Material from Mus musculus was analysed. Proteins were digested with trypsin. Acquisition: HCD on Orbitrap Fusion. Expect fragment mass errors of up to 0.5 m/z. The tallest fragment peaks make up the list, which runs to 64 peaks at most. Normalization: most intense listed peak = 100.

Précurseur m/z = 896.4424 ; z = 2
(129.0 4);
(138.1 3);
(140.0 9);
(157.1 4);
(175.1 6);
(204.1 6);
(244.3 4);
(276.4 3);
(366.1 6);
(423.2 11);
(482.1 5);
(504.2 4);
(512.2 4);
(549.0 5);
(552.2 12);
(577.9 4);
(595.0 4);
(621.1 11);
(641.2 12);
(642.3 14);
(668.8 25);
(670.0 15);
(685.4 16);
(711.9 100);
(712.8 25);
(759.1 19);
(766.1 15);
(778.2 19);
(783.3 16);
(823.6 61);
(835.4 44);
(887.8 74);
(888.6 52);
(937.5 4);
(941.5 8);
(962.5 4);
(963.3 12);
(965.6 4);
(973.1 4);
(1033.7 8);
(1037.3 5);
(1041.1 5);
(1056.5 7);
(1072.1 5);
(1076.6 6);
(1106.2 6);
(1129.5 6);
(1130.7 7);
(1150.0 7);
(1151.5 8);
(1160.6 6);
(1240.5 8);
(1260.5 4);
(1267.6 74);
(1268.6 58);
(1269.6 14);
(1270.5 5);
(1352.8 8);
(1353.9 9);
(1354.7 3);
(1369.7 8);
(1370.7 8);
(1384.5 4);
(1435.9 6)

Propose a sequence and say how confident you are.
RQNLEHYNGKEFEK, 99%

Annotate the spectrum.
y3 423.2
y4 552.2
y9 1151.5
b4 512.2
b5 641.2
b6 778.2
b7 941.5
b10 1240.5
b10²⁺ 621.1
b11 1369.7
b11²⁺ 685.4
b12²⁺ 759.1
b13²⁺ 823.6
b8-H2O 1037.3
parent-H2O²⁺ 887.8
b11 isotope 1370.7

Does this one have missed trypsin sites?
2 missed, following R1 and K10.